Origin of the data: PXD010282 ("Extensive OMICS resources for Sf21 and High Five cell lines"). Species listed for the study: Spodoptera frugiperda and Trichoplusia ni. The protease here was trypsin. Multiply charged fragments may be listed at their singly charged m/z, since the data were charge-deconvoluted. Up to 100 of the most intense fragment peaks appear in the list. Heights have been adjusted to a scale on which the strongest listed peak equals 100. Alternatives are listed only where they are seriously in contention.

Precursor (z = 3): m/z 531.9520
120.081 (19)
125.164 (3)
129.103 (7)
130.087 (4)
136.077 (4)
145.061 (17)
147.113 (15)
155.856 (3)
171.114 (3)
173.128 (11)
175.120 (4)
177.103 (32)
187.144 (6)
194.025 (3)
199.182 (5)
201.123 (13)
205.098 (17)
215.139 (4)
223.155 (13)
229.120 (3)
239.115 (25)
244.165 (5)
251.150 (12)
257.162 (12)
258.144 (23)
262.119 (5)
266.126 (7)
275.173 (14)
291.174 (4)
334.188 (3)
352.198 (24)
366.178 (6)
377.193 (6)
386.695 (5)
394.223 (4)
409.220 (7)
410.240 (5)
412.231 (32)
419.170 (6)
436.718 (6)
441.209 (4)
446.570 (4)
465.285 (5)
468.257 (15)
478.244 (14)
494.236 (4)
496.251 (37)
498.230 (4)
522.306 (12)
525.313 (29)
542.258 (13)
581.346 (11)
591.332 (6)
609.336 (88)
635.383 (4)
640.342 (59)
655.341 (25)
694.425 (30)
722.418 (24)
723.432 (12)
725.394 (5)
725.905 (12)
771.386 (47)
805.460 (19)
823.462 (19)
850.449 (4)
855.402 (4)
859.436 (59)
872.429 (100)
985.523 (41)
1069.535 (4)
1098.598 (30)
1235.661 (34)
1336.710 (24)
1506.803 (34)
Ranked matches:
1. SGLTHIITMDLHQK (very strong, 99%)
Modified residues: none | Chemical formula: C69H116N20O21S | Mass error: -0.2 ppm | Bonds covered: 13 of 13 | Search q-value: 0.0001 | Order not shown by the fragments: none
Ions assigned:
| m/z | ion |
|---|---|
| 129.103 | y1-H2O+ |
| 130.087 | y1-NH3+ |
| 145.061 | b2+ |
| 147.113 | y1+ |
| 171.114 | GL internal |
| 187.144 | LT-CO internal |
| 201.123 | DL-CO internal |
| 215.139 | LT internal |
| 223.155 | HI-CO internal |
| 229.120 | DL internal |
| 239.115 | TH internal |
| 251.150 | HI internal |
| 257.162 | y2-H2O+ |
| 258.144 | b3+ |
| 266.126 | HQ internal |
| 275.173 | y2+ |
| 334.188 | LTH-H2O internal |
| 352.198 | LTH internal |
| 366.178 | DLH internal |
| 377.193 | y6-H2O++ |
| 409.220 | GLTH internal |
| 412.231 | y3+ |
| 436.718 | y7++ |
| 465.285 | LTHI internal |
| 468.257 | a5+ |
| 478.244 | b5-H2O+ |
| 494.236 | DLHQ internal |
| 496.251 | b5+ |
| 525.313 | y4+ |
| 591.332 | b6-H2O+ |
| 609.336 | b6+ |
| 640.342 | y5+ |
| 694.425 | a7+ |
| 722.418 | b7+ |
| 725.394 | y12++ |
| 771.386 | y6+ |
| 805.460 | b8-H2O+ |
| 823.462 | b8+ |
| 855.402 | y7-NH3+ |
| 872.429 | y7+ |
| 985.523 | y8+ |
| 1069.535 | b10+ |
| 1098.598 | y9+ |
| 1235.661 | y10+ |
| 1336.710 | y11+ |
| 1506.803 | y13+ |